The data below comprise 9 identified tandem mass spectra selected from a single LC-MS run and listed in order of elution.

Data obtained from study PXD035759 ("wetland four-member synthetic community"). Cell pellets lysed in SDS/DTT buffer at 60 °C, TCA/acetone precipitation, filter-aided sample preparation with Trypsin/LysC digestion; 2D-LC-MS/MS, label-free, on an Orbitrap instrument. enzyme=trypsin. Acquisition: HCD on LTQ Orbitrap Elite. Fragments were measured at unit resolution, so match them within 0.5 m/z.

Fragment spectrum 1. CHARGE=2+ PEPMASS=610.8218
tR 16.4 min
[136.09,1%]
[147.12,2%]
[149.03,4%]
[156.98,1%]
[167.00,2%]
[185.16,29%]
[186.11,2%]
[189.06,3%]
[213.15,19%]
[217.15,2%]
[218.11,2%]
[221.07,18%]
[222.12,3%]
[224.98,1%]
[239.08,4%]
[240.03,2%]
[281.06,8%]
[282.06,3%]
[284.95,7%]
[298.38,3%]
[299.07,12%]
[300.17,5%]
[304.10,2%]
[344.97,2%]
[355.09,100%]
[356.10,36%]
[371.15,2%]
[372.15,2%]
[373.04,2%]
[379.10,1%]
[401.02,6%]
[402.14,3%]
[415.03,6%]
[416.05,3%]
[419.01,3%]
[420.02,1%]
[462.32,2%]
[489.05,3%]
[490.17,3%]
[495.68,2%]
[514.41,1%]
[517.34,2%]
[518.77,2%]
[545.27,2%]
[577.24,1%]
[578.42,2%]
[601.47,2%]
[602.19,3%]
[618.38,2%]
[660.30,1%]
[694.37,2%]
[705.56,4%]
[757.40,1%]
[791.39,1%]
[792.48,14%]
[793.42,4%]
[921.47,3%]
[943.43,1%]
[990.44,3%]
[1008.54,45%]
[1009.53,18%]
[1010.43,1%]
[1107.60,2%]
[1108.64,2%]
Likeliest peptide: IVSESSTDALAK 0.99
Error: -0.5 ppm; Organism: Ruminiclostridium cellulolyticum; Observed mass: 1219.629 Da
Fragment matches: 1008.54 y10, 185.16 a2, 213.15 b2, 1009.53 y10 M+1, 792.48 y8, 793.42 y8 M+1, 705.56 y7, 921.47 y9, 990.44 y10-H2O, 1107.60 y11, 147.12 y1, 1108.64 y11 M+1, 517.34 y5

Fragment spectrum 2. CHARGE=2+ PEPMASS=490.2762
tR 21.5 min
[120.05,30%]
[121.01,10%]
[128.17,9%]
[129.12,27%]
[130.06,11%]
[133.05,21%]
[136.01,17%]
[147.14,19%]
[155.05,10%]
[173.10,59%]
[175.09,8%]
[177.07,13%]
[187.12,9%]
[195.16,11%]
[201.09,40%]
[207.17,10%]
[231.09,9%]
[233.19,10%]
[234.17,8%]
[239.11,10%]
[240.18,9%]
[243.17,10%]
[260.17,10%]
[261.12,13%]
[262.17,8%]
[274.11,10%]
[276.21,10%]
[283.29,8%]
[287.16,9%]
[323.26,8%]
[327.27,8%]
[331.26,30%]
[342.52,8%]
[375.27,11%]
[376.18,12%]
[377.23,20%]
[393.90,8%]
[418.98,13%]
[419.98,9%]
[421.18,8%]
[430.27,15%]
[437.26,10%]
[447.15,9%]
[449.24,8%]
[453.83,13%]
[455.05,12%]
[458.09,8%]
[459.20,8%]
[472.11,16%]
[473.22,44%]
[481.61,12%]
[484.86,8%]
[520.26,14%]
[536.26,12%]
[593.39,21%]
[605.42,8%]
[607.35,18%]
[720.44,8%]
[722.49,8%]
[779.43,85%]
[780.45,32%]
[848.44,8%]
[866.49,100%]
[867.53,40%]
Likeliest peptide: LSGEYVAIK 0.99
Error: -0.8 ppm; Organism: Ruminiclostridium cellulolyticum; Observed mass: 978.538 Da
Fragment matches: 866.49 y8, 779.43 y7, 173.10 a2, 867.53 y8 M+1, 201.09 b2, 780.45 y7 M+1, 331.26 y3, 129.12 y1-H2O, 593.39 y5, 147.14 y1, 136.01 Y immonium, 430.27 y4, 260.17 y2, 243.17 y2-NH3, 848.44 y8-H2O, 722.49 y6, 720.44 b7

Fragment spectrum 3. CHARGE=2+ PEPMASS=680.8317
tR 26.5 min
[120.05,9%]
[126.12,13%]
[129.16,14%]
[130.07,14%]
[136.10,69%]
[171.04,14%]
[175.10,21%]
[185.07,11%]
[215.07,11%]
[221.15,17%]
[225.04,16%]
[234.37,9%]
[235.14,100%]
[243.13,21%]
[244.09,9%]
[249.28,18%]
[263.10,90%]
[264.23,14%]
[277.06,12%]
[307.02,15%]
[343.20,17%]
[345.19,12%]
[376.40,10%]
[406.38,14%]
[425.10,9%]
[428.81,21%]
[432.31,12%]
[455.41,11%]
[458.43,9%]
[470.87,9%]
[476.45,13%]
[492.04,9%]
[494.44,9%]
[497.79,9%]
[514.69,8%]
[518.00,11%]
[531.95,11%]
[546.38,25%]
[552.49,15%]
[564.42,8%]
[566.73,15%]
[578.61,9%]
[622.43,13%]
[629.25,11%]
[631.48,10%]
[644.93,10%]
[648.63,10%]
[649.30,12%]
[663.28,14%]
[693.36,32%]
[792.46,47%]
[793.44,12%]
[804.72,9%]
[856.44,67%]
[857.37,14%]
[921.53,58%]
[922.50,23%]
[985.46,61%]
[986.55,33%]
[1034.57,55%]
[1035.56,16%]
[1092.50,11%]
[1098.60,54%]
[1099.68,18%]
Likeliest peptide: VYIEYM(ox)NSGIR 0.99
Error: -0.3 ppm; Organism: Ruminiclostridium cellulolyticum; Observed mass: 1359.649 Da
Fragment matches: 235.14 a2, 263.10 b2, 136.10 Y immonium, 856.44 y7, 985.46 y8, 1098.60 y9, 986.55 y8 M+1, 693.36 y6, 546.38 y5, 428.81 y7++, 175.10 y1, 1099.68 y9 M+1, 857.37 y7 M+1, 345.19 y3, 432.31 y4, 631.48 y10++

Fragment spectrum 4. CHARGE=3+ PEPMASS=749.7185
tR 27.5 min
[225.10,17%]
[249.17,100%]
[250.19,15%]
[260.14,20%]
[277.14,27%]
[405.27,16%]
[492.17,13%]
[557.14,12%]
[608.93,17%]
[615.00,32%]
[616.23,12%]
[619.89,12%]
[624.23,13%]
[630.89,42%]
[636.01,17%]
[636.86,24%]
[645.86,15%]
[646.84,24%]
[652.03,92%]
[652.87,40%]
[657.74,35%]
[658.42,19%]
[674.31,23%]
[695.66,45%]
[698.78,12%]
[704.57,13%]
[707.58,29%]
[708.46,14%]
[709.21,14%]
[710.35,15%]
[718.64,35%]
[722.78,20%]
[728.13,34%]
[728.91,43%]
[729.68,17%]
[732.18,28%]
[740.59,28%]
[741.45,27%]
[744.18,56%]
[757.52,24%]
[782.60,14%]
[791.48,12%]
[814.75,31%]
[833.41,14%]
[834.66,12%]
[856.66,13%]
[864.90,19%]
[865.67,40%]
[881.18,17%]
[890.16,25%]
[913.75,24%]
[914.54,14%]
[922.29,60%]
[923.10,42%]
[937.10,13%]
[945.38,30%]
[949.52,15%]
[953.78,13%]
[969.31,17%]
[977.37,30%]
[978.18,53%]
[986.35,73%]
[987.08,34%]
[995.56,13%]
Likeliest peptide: YIQNTDVGKGNEHM(ox)ATVILK 0.90
Error: -1.3 ppm; Organism: Ruminiclostridium cellulolyticum; Observed mass: 2246.134 Da
Fragment matches: 249.17 a2, 986.35 y18++, 922.29 y17++, 695.66 y19+++, 728.91 b13++, 615.00 y11++, 814.75 y15++, 707.58 y13++, 277.14 b2, 260.14 y2, 864.90 y16++, 405.27 b3, 791.48 y7

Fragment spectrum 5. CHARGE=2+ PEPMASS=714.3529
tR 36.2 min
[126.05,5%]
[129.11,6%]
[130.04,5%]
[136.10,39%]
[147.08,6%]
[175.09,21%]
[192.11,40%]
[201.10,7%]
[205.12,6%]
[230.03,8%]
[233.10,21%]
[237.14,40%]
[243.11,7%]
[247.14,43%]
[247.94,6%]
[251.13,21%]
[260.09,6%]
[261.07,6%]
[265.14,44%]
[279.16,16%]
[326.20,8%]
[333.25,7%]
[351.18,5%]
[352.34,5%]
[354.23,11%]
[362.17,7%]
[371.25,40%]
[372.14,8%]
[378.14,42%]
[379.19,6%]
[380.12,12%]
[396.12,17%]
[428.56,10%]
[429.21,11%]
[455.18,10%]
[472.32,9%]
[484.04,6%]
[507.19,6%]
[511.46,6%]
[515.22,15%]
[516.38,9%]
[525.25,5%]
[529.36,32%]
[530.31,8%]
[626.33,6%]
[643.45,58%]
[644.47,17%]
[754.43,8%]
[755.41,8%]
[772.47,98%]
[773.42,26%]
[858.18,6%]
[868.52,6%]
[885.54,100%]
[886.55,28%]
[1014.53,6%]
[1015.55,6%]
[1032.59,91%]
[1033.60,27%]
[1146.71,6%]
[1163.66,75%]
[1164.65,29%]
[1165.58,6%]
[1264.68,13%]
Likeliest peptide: YTMFLENGTPVR 0.99
Error: -0.2 ppm; Organism: Ruminiclostridium cellulolyticum; Observed mass: 1426.691 Da
Fragment matches: 885.54 y8, 772.47 y7, 1032.59 y9, 1163.66 y10, 643.45 y6, 265.14 b2, 247.14 b2-H2O, 378.14 b3-H2O, 237.14 a2, 371.25 y3, 529.36 y5, 1164.65 y10 M+1, 886.55 y8 M+1, 1033.60 y9 M+1, 773.42 y7 M+1, 175.09 y1, 644.47 y6 M+1, 396.12 b3, 515.22 a4, 1264.68 y11, 354.23 y3-NH3, 472.32 y4, 530.31 y5 M+1, 754.43 y7-H2O, 372.14 y3 M+1, 1146.71 y10-NH3, 1015.55 y9-NH3, 1014.53 y9-H2O, 868.52 y8-NH3, 626.33 y6-NH3, 511.46 y5-H2O, 525.25 b4-H2O

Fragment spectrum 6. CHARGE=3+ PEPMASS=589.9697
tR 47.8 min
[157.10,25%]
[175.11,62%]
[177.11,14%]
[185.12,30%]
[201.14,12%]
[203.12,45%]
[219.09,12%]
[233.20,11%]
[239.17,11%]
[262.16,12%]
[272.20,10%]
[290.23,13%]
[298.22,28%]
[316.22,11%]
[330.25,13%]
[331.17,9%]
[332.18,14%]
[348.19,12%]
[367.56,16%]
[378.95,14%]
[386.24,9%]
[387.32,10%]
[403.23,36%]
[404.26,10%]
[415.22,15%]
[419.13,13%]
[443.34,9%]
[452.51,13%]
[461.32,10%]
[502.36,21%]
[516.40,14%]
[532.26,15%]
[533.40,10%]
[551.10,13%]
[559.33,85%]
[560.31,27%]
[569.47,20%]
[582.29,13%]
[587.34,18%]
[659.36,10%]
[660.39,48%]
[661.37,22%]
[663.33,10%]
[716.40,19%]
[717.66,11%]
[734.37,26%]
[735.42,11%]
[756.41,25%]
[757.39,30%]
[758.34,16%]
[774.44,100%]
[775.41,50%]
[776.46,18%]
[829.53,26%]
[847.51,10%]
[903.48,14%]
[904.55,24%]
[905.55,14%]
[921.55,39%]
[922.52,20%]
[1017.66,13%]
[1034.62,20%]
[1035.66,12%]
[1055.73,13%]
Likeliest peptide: TTLAEAM(ox)LFNTGVLDR 0.99
Error: -0.0 ppm; Organism: Ruminiclostridium cellulolyticum; Observed mass: 1766.887 Da
Fragment matches: 774.44 y7, 559.33 y5, 175.11 y1, 775.41 y7 M+1, 660.39 y6, 203.12 b2, 921.55 y8, 403.23 y3, 757.39 y7-NH3, 185.12 b2-H2O, 298.22 b3-H2O, 560.31 y5 M+1, 734.37 b7, 157.10 y1-H2O, 756.41 y7-H2O, 661.37 y6 M+1, 502.36 y4, 922.52 y8 M+1, 1034.62 y9, 716.40 b7-H2O, 587.34 b6, 758.34 y7-NH3 M+1, 415.22 b8-H2O++, 516.40 b5, 290.23 y2, 1035.66 y9 M+1, 735.42 b7 M+1, 316.22 b3, 387.32 b4, 404.26 y3 M+1, 847.51 b8, 461.32 y8++, 272.20 y2-H2O, 386.24 y3-NH3

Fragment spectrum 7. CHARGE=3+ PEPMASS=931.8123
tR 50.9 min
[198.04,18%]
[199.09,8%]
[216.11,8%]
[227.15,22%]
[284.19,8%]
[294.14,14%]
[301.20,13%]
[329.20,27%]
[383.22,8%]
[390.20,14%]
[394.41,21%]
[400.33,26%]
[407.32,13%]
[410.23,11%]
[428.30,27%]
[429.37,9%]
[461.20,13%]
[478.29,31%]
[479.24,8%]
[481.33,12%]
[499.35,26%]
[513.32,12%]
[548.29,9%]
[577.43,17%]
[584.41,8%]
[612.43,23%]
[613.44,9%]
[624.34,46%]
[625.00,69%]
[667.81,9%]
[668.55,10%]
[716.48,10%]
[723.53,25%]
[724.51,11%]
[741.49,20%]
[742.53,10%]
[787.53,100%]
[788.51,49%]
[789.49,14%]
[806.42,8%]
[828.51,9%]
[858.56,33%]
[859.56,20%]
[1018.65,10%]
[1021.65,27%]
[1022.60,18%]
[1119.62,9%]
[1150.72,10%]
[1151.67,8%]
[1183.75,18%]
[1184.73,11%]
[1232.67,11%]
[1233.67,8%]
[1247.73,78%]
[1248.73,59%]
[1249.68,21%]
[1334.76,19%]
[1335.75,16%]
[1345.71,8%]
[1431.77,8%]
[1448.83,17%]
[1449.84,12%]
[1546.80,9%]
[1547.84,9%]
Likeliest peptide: GSALVALESTSTDINSPEYAPIVALM(ox)K 0.99
Error: -0.1 ppm; Organism: Ruminiclostridium cellulolyticum; Observed mass: 2792.415 Da
Fragment matches: 787.53 y7, 1247.73 y11, 1248.73 y11 M+1, 788.51 y7 M+1, 624.34 y11++, 858.56 y8, 478.29 y4, 329.20 b4, 428.30 b5, 1021.65 y9, 499.35 b6, 400.33 a5, 723.53 b8-H2O, 612.43 b7, 394.41 y7++, 741.49 b8, 859.56 y8 M+1, 1334.76 y12, 1022.60 y9 M+1, 1183.75 y22++, 577.43 y5, 1448.83 y13, 1335.75 y12 M+1, 294.14 y2, 390.20 y3-NH3, 407.32 y3, 461.20 y4-NH3, 301.20 a4, 481.33 b6-H2O, 1449.84 y13 M+1, 724.51 b8-H2O M+1, 1232.67 b13, 410.23 b5-H2O, 742.53 b8 M+1, 1150.72 y10, 1546.80 b16, 429.37 b5 M+1, 613.44 b7 M+1, 1547.84 b16 M+1, 828.51 b9, 1151.67 y10 M+1, 216.11 b3, 1233.67 b13 M+1, 1345.71 b14, 479.24 y4 M+1, 584.41 a7

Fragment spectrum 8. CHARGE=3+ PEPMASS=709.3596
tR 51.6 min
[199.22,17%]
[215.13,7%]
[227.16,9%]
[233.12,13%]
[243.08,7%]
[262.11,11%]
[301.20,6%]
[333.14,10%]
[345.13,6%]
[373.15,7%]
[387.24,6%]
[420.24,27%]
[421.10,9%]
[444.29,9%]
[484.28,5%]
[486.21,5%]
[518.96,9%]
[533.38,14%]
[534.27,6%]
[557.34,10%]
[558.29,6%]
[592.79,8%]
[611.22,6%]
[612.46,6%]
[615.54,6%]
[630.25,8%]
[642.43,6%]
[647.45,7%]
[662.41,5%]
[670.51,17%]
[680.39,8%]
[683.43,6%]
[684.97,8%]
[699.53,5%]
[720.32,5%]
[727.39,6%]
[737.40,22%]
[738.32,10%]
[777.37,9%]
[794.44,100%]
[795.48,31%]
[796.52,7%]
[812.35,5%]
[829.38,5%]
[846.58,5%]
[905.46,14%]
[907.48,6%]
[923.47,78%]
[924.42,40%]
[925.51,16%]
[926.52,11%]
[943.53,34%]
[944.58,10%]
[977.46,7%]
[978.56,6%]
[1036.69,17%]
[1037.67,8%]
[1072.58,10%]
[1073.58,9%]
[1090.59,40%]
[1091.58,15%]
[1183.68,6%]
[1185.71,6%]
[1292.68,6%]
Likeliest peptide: LLSDQIGSEFIEGGFLSADK 0.99
Error: -0.4 ppm; Organism: Ruminiclostridium cellulolyticum; Observed mass: 2125.057 Da
Fragment matches: 794.44 y8, 923.47 y9, 1090.59 b10, 924.42 y9 M+1, 943.53 b9, 795.48 y8 M+1, 420.24 y4, 737.40 y7, 1036.69 y10, 670.51 b6, 199.22 a2, 1091.58 b10 M+1, 533.38 y5, 905.46 y9-H2O, 262.11 y2, 944.58 b9 M+1, 1072.58 b10-H2O, 333.14 y3, 557.34 b5, 738.32 y7 M+1, 421.10 y4 M+1, 518.96 y10++, 777.37 y8-NH3, 227.16 b2, 592.79 y11++, 680.39 y6, 1037.67 y10 M+1, 534.27 y5 M+1, 642.43 a6, 1185.71 b11-H2O, 727.39 b7, 1183.68 y11, 662.41 y6-H2O

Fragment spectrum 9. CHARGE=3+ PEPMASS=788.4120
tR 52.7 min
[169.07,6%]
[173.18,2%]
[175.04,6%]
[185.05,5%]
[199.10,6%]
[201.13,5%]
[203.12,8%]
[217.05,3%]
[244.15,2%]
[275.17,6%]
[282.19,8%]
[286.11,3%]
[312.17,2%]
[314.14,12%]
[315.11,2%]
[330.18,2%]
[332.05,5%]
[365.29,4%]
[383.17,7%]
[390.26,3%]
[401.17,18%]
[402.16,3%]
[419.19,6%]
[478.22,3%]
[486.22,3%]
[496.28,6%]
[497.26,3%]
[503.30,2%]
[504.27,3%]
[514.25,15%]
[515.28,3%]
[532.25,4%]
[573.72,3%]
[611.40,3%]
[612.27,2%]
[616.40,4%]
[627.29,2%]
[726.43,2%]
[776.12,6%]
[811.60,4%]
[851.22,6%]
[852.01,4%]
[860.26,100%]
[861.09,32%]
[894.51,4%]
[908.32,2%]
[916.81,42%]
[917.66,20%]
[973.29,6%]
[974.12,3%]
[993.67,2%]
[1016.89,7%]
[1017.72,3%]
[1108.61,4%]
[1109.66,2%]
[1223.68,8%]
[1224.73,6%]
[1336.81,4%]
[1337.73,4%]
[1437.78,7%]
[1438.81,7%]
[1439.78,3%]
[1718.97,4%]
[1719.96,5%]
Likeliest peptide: DSESIIPALTIDDVYDLIDKK 0.99
Error: -0.6 ppm; Organism: Ruminiclostridium cellulolyticum; Observed mass: 2362.214 Da
Fragment matches: 860.26 y15++, 916.81 y16++, 401.17 b4-H2O, 514.25 b5-H2O or b10++, 314.14 b3-H2O, 1223.68 y10, 203.12 b2, 1438.81 y12 M+1, 1437.78 y12, 275.17 y2, 175.04 a2, 419.19 b4, 973.29 y17++, 776.12 y13++, 1224.73 y10 M+1, 185.05 b2-H2O, 332.05 b3, 532.25 b5, 1336.81 y11, 1718.97 y15, 894.51 y7, 811.60 y14++, 1108.61 y9, 616.40 y5, 390.26 y3, 402.16 b4-H2O M+1, 504.27 a5, 1109.66 y9 M+1, 993.67 y8, 726.43 b14-H2O++, 627.29 b6-H2O, 503.30 y4